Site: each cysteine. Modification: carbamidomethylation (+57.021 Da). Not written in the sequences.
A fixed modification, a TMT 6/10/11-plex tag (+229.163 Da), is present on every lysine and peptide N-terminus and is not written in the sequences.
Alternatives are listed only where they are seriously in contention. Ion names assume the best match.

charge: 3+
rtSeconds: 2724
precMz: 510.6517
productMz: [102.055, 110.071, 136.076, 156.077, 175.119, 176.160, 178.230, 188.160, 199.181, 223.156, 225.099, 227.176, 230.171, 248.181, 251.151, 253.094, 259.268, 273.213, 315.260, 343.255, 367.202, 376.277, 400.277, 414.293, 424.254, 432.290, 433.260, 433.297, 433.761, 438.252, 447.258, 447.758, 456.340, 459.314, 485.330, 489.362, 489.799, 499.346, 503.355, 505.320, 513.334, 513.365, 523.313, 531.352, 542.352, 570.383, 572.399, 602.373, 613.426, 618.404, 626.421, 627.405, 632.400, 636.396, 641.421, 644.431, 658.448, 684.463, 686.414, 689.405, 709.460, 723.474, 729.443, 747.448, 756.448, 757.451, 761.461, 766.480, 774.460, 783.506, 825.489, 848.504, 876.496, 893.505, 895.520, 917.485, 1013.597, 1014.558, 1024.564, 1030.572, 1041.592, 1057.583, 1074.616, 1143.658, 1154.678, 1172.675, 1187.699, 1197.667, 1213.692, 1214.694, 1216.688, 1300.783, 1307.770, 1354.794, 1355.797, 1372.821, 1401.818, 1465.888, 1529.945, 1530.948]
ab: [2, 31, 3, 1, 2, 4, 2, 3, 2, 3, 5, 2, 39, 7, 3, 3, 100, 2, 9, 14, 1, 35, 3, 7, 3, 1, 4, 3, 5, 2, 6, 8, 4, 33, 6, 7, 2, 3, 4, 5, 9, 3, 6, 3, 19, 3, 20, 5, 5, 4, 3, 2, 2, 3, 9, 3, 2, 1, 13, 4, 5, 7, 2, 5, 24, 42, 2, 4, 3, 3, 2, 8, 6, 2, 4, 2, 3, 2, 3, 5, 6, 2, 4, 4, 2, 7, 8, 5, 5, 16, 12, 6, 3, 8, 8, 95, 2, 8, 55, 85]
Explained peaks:
m/z 376.28: y1
m/z 489.36: y2
m/z 618.40: y3
m/z 747.45: y4
m/z 1074.62: y8
m/z 1187.70: y9
m/z 343.26: b1
m/z 456.34: b2
m/z 513.37: b3
m/z 570.38: b4
m/z 627.41: b5
m/z 783.51: b6
m/z 1041.59: b8
m/z 1154.68: b9
m/z 729.44: y4-H2O
m/z 1057.58: y8-NH3
m/z 766.48: b6-NH3
m/z 895.52: b7-NH3
m/z 1024.56: b8-NH3
m/z 315.26: a1
m/z 1013.60: a8
m/z 1529.95: p
m/z 102.06: immonium E
m/z 230.17: intact tag
m/z 1530.95: p isotope
Call: LLGGGREEIK
Conf.: very likely, 90%
Alternative assignments: n/a
Precursor error: -0.7 ppm
Share of listed intensity explained: 32%
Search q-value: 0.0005
Source protein: Citrate/2-methylcitrate dehydratase (mmgE, P45859)

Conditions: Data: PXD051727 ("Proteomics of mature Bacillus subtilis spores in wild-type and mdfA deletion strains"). Sample species: Bacillus subtilis PY79. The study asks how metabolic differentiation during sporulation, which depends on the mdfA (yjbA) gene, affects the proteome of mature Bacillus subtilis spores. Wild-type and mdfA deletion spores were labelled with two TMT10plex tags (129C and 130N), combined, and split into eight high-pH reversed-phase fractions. Experimental condition: strain: PY79; material: mature spores; extract: high pH reversed-phase peptide fraction; fraction: 5. Enzyme: trypsin. These spectra were measured on Orbitrap Fusion.